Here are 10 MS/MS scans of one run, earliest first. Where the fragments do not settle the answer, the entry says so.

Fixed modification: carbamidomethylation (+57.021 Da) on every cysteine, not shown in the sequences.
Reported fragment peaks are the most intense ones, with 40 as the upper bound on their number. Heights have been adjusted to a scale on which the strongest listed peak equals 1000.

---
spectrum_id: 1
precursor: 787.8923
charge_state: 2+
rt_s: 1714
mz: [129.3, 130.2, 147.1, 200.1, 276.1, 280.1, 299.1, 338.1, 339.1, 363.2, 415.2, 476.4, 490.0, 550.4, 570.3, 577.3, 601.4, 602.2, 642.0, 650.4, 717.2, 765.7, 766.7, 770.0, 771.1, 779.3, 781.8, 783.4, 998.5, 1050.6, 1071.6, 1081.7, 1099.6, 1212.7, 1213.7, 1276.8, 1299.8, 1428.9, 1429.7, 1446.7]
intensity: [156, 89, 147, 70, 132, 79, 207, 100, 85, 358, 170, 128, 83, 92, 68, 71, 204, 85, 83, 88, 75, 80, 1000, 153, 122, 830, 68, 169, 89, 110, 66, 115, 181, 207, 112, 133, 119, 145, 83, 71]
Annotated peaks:
- 147.1: y(1) +K
- 276.1: y(2) +E
- 363.2: y(3) +S
- 476.4: y(4) +L
- 577.3: y(5) +T
- 1050.6: y(11)
- 1276.8: y(13) +PE
- 717.2: y(14)++ +R
- 299.1: b(2) +(+43.01)-VR
- 783.4: b(7)
- 998.5: b(10) +SGA
- 1099.6: b(11) +T
- 550.4: b(11)++
- 1212.7: b(12) +L
- 1299.8: b(13) +S
- 650.4: b(13)++
- 1428.9: b(14) +E
- 129.3: y(1)-H2O
- 1081.7: b(11)-H2O
- 1071.6: a(11)
- 779.3: precursor-H2O++
- 1213.7: b(12) isotope
Top hit: (+43.01)-VRPESGNSGATLSEK, probability 65%
Observed mass: 1573.770 Da

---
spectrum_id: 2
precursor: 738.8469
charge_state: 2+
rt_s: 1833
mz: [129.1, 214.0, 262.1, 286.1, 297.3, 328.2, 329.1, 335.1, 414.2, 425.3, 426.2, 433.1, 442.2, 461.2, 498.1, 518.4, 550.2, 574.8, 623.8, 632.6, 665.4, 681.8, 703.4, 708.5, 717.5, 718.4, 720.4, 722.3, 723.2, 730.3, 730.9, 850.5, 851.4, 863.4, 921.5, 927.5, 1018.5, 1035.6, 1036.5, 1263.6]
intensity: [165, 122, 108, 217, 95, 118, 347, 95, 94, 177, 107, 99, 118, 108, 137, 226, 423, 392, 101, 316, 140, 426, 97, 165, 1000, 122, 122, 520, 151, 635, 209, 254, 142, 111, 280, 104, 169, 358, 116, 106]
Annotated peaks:
- 335.1: y(2) +CR
- 550.2: y(4) +QS
- 665.4: y(5) +D
- 722.3: y(6) +G
- 850.5: y(7) +K
- 921.5: y(8) +A
- 461.2: y(8)++
- 1035.6: y(9) +N
- 518.4: y(9)++
- 574.8: y(10)++ +L
- 1263.6: y(11) +D
- 632.6: y(11)++
- 681.8: y(12)++ +V
- 214.0: b(2) +(+43.01)-AV
- 329.1: b(3) +D
- 442.2: b(4) +L
- 927.5: b(9)
- 1018.5: y(9)-NH3
- 414.2: a(4)
- 730.3: precursor-H2O++
- 723.2: y(6) isotope
- 851.4: y(7) isotope
- 1036.5: y(9) isotope
Top hit: (+43.01)-AVDLNAKGDQSCR, probability 80%
Observed mass: 1475.679 Da

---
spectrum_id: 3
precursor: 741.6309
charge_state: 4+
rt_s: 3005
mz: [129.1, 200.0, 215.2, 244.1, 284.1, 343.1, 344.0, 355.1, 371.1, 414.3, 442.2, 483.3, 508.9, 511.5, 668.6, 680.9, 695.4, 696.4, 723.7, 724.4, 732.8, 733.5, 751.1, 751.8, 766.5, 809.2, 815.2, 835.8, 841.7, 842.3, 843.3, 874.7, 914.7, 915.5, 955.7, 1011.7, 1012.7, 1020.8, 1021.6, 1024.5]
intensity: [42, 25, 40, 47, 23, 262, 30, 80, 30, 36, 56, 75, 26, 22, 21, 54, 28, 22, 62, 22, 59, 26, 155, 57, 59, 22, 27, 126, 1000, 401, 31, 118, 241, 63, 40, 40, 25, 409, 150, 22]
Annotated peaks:
- 508.9: y(9)++
- 751.1: y(15)++
- 815.2: y(16)++ +Q
- 914.7: y(19)++ +GAA
- 1020.8: y(21)++ +PN(+0.98)
- 841.7: y(26)+++
- 874.7: y(27)+++ +V
- 215.2: b(2) +VD
- 343.1: b(3) +Q
- 442.2: b(4) +V
- 414.3: a(4)
Top hit: VDQVPEGAKPN(+0.98)GAAQPAGSGDRVFASPLAR, probability 75%
Observed mass: 2962.494 Da

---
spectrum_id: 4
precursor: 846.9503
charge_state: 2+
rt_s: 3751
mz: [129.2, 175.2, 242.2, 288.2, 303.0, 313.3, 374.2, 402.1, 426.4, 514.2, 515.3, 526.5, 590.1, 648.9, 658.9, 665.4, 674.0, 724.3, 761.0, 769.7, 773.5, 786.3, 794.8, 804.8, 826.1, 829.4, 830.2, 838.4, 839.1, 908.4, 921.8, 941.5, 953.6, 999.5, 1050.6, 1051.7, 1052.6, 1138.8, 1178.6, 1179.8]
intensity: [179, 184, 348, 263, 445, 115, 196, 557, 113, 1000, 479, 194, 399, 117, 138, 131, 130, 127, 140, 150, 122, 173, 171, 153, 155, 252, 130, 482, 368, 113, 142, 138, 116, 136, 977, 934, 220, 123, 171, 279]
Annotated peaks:
- 175.2: y(1) +R
- 288.2: y(2) +I
- 514.2: y(4) +PE
- 953.6: y(9)
- 1050.6: y(10) +P
- 1178.6: y(11) +K
- 590.1: y(11)++
- 724.3: y(14)++ +GVI
- 303.0: b(3) +(+43.01)-SDG
- 402.1: b(4) +V
- 908.4: b(9)
- 1179.8: b(12) +GVD
- 374.2: a(4)
Top hit: (+43.01)-SDGVIKPPAGVDPEIR, probability 90%
Modified residues: carbamylation on the N-terminus | Elemental formula: C73H121N21O25 | Explained intensity: 45% | Observed mass: 1691.886 Da

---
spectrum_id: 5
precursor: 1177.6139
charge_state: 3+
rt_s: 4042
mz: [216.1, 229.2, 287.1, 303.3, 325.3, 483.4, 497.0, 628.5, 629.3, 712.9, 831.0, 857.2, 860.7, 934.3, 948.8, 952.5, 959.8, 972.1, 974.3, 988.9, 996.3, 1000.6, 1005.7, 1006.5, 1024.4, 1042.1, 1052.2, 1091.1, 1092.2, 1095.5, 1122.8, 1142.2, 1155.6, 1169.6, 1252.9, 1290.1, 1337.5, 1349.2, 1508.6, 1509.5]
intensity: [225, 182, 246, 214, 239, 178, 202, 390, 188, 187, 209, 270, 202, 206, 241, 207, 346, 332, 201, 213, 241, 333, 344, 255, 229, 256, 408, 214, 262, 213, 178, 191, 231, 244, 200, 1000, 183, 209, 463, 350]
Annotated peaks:
- 303.3: y(3) +GAR
- 628.5: y(6) +PLD
- 1155.6: y(12)
- 857.2: y(18)++
- 1091.1: y(22)++
- 1290.1: y(26)++
- 1508.6: y(30)++
- 229.2: b(2) +VE
- 952.5: b(9)
- 1024.4: b(19)++
- 1337.5: y(27)-H2O++
- 1122.8: b(22)-H2O++
- 629.3: y(6) isotope
Top hit: VESQAPQVLGPNEVKLQQTASGINTGPGTPLDGAR selected as M+1, probability 75%; VESQAPQVLGPN(+0.98)EVKLQQTASGINTGPGTPLDGAR, probability 5%
Observed mass: 3529.820 Da (M+1 peak)

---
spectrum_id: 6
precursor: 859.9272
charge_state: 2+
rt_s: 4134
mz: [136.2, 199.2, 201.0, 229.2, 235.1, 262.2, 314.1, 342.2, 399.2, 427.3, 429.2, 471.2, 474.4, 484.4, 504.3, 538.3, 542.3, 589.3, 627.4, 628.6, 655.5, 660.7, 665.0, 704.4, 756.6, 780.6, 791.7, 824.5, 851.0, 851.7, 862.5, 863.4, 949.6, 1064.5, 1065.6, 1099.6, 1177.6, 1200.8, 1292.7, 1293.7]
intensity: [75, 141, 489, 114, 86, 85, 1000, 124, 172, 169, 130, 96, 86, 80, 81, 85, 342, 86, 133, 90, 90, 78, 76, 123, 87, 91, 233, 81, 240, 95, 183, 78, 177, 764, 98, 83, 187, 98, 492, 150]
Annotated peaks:
- 262.2: y(2) +SR
- 504.3: y(4) +EL
- 704.4: y(6) +AE
- 791.7: y(7) +S
- 862.5: y(8) +A
- 949.6: y(9) +S
- 1064.5: y(10) +N(+0.98)
- 1177.6: y(11) +I
- 589.3: y(11)++
- 1292.7: y(12) +D
- 824.5: y(15)++ +ELI
- 201.0: b(2) +AE
- 314.1: b(3) +L
- 427.3: b(4) +I
- 542.3: b(5) +D
- 655.5: b(6) +I
- 399.2: a(4)
- 627.4: a(6)
- 851.0: precursor-H2O++
- 863.4: y(8) isotope
- 1065.6: y(10) isotope
- 1293.7: y(12) isotope
Top hit: AELIDIN(+0.98)SASAEELSR, probability 99%
Modified residues: deamidation on N7 | Elemental formula: C71H119N19O30 | Explained intensity: 76% | Observed mass: 1717.840 Da

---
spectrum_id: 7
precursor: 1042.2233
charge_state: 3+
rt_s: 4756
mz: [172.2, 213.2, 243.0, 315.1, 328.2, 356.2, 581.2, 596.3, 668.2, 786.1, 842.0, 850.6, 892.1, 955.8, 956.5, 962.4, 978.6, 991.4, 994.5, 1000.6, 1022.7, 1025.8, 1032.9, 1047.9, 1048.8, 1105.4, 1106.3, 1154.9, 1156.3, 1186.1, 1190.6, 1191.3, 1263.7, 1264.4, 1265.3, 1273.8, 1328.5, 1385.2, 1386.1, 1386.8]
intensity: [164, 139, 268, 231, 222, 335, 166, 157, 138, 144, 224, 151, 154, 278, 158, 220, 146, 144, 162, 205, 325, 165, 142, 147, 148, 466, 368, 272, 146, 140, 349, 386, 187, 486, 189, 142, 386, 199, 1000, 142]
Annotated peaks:
- 842.0: y(17)++
- 955.8: y(20)++ +GAV
- 1047.9: y(22)++ +NA
- 1105.4: y(23)++ +N(+0.98)
- 1154.9: y(24)++ +V
- 1190.6: y(25)++ +A
- 1264.4: y(26)++ +F
- 1328.5: y(28)++ +GA
- 1385.2: y(29)++ +N
- 172.2: b(3) +GGG
- 243.0: b(4) +A
- 356.2: b(5) +L
- 581.2: b(8)-NH3
- 328.2: a(5)
Top hit: GGGALNGAFAVN(+0.98)NAGAVIGTTSPGVIVVSGPSRR, probability 15%; GGGALNGAFAVNN(+0.98)AGAVIGTTSPGVIVVSGPSRR, probability 10%; GGGALN(+0.98)GAFAVNNAGAVIGTTSPGVIVVSGPSRR, probability 5%
Observed mass: 3123.648 Da

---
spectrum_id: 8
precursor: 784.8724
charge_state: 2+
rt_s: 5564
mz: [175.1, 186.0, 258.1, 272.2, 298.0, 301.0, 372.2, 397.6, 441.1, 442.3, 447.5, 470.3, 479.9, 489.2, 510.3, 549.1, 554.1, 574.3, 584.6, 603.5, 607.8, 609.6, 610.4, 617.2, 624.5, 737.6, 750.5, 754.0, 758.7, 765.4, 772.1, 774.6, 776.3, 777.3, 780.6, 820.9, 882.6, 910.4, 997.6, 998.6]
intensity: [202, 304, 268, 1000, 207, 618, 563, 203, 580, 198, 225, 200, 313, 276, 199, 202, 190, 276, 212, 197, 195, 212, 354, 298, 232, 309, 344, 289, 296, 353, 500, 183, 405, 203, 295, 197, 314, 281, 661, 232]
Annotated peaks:
- 175.1: y(1) +R
- 603.5: y(5)
- 750.5: y(6) +F
- 910.4: y(7) +C
- 997.6: y(8) +S
- 186.0: b(2) +(+43.01)-AA
- 301.0: b(3) +D
- 372.2: b(4) +A
- 441.1: b(5)-H2O
- 554.1: b(6)-H2O
- 776.3: precursor-H2O++
- 998.6: y(8) isotope
Top hit: (+43.01)-AADASLSCFSEIVR, probability 85%
Modified residues: carbamylation on the N-terminus | Elemental formula: C65H105N19O24S | Explained intensity: 36% | Observed mass: 1567.730 Da

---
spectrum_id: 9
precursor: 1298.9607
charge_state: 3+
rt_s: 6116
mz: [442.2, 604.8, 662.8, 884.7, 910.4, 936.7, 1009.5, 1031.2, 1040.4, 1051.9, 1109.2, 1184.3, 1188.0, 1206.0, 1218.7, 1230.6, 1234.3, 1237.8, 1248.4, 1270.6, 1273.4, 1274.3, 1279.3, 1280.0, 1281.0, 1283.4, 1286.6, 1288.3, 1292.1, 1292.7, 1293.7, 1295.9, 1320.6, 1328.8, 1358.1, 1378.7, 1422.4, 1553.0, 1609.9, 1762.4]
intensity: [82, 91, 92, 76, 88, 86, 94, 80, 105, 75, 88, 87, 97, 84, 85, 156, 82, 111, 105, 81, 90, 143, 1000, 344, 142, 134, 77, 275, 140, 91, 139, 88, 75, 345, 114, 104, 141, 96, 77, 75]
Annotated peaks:
- 1283.4: y(10)
- 1230.6: y(21)++
- 1279.3: y(22)++ +P
- 1328.8: y(23)++ +V
- 1762.4: y(31)++
- 1553.0: b(28)++
- 442.2: b(4)-NH3
- 1320.6: b(12)-H2O
- 1184.3: b(22)-H2O++
Top hit: WGQSAFDNFSVVPPGTGICHQVNLEYLSQ(+0.98)TVWTR, probability 30%; WGQSAFDNFSVVPPGTGICHQVN(+0.98)LEYLSQTVWTR, probability 20%; WGQSAFDNFSVVPPGTGICHQ(+0.98)VNLEYLSQTVWTR, probability 5%
Observed mass: 3893.860 Da

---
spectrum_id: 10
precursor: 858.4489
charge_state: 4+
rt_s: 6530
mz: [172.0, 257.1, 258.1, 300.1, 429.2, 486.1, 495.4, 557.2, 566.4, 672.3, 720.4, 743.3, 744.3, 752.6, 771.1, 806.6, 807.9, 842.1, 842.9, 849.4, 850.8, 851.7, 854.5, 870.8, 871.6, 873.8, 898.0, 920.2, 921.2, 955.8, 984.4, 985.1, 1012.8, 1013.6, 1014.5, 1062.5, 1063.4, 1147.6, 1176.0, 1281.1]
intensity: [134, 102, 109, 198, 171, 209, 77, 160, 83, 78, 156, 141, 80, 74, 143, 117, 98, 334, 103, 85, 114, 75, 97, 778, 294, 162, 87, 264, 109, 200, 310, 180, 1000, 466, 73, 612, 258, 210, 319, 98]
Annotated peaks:
- 720.4: y(14)++
- 806.6: y(16)++ +AT
- 842.1: y(17)++ +A
- 870.8: y(18)++ +G
- 920.2: y(19)++ +V
- 955.8: y(20)++ +A
- 984.4: y(21)++ +G
- 1012.8: y(22)++ +G
- 1062.5: y(23)++ +V
- 1147.6: y(25)++ +GI
- 1176.0: y(26)++ +G
- 1281.1: y(28)++ +PI
- 172.0: b(2) +(+43.01)-GA
- 300.1: b(3) +Q
- 429.2: b(4) +E
- 486.1: b(5) +G
- 557.2: b(6) +A
- 743.3: b(8) +DA
- 771.1: y(15)++ or y(6)
- 744.3: b(8) isotope
Top hit: (+43.01)-GAQEGADAAGPIGGIVGGAVGAATGTIGGILGVEDRPR, probability 90%
Modified residues: carbamylation on the N-terminus | Elemental formula: C144H240N46O51 | Explained intensity: 67% | Observed mass: 3429.766 Da

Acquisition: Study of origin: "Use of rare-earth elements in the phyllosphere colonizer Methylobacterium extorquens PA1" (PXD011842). Sample: Methylorubrum extorquens PA1. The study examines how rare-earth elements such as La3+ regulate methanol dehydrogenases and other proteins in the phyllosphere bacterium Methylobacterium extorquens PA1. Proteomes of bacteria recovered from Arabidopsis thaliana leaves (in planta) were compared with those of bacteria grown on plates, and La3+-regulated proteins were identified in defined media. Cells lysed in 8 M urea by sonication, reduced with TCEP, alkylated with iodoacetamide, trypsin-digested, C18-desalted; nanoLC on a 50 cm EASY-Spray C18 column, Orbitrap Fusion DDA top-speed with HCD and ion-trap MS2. The sample: strain: PA1; material: bacterial cells; setting: in planta (Arabidopsis thaliana phyllosphere). Protease: trypsin. Data were collected with HCD fragmentation on Orbitrap Fusion. Low-resolution MS/MS; allow 0.5 m/z on fragment masses.